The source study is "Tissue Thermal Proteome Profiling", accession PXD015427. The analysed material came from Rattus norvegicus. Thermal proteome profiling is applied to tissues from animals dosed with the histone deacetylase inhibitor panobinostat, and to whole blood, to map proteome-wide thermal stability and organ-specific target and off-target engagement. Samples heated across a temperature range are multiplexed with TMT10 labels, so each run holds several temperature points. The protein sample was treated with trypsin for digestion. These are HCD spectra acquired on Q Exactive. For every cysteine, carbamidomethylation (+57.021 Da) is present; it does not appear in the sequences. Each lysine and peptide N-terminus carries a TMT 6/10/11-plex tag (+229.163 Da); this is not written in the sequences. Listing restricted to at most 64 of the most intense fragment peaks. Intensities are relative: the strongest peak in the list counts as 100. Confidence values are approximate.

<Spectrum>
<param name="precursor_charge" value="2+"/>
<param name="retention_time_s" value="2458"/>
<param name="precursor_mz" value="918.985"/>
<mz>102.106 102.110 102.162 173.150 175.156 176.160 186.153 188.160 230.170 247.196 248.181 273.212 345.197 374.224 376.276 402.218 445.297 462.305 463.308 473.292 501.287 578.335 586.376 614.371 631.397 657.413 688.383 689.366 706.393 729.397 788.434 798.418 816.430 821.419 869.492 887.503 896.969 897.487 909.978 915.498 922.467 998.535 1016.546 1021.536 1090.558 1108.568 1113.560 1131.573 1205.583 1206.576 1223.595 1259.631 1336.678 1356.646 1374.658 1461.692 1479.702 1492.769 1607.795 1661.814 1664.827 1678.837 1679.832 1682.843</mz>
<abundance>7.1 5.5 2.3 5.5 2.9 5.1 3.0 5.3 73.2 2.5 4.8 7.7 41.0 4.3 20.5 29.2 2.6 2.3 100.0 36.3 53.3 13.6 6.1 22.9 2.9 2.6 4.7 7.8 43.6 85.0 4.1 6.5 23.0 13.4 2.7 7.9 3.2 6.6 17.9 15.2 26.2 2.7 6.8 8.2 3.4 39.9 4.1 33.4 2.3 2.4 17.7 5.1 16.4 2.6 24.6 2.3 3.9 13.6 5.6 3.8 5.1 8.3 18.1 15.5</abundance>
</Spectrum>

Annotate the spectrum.
whole tag = 230.170 | b1 = 345.197 | a2 = 374.224 | y1 = 376.276 | b2 = 402.218 | y2-H2O = 445.297 | y2 = 463.308 | a3 = 473.292 | b3 = 501.287 | y3 = 578.335 | a4 = 586.376 | b4 = 614.371 | y4-H2O = 688.383 | y4-NH3 = 689.366 | y4 = 706.393 | b5 = 729.397 | a6 = 788.434 | b6-H2O = 798.418 | b6 = 816.430 | y5 = 821.419 | a7 = 887.503 | b7-H2O = 897.487 | precursor-H2O^2 = 909.978 | b7 = 915.498 | y6 = 922.467 | b8-H2O = 998.535 | b8 = 1016.546 | y7 = 1021.536 | y8-H2O = 1090.558 | y8 = 1108.568 | b9-H2O = 1113.560 | b9 = 1131.573 | y9-H2O = 1205.583 | y9-NH3 = 1206.576 | y9 = 1223.595 | b10 = 1259.631 | y10 = 1336.678 | b11-H2O = 1356.646 | b11 = 1374.658 | b12 = 1461.692 | y12 = 1492.769

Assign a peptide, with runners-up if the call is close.
DGVLDSVTDQDSK, almost certain, 99%